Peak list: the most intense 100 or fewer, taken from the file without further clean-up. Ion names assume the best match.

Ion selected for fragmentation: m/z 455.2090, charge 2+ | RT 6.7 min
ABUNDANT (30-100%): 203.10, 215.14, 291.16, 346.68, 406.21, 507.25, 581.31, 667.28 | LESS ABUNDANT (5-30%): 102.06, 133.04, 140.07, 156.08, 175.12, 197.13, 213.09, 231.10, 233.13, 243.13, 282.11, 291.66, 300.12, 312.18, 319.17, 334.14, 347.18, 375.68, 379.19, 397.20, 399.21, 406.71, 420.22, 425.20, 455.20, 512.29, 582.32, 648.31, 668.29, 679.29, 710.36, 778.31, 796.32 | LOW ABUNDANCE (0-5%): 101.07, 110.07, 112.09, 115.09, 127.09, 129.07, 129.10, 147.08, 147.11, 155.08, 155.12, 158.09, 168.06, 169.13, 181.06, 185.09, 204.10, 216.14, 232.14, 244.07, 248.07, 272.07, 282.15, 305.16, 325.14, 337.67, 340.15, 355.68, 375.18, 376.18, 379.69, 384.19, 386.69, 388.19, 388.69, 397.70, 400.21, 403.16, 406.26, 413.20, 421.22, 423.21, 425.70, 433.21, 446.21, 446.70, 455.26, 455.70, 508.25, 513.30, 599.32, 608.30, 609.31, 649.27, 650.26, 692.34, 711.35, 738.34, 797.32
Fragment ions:
y1 175.12
y2 232.14
y3 319.17
y4 420.22
y5 507.25
y6 667.28
y6²⁺ 334.14
y7 796.32
b2 243.13
b3 403.16
y1-NH3 158.09
y6-H2O 649.27
y6-NH3 650.26
y6-H2O²⁺ 325.14
y7-H2O 778.31
a2 215.14
prec-H2O²⁺ 446.21
Imm-E 102.06
Imm-R-NH3 112.09
Imm-C(cam) 133.04
a2 isotope 216.14
y4 isotope 421.22
y5 isotope 508.25
y6 isotope 668.29
Peptide candidates:
- LEC(cam)STSGR [very strong, 99%]
Theoretical neutral mass: 908.4022 Da
Precursor mass error: +1.4 ppm
Backbone bonds with an ion: 7 of 7
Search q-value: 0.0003
Precursor neutral mass: 908.403 Da
Stretches of unproven order: none

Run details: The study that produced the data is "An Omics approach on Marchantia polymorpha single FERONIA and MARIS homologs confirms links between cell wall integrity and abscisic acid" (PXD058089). The specimen is from Marchantia polymorpha. Conditions of this sample: run type: fraction series; material: thallus with rhizoids; pooled conditions: Tak-1, Tak-2, Mpfer-1, Mpmri-1; extract: strong cation exchange fractionation; fraction: SCX fraction 5. Proteins were digested with trypsin. The peptide ions were fragmented by HCD; the mass spectrometer was Q Exactive Plus.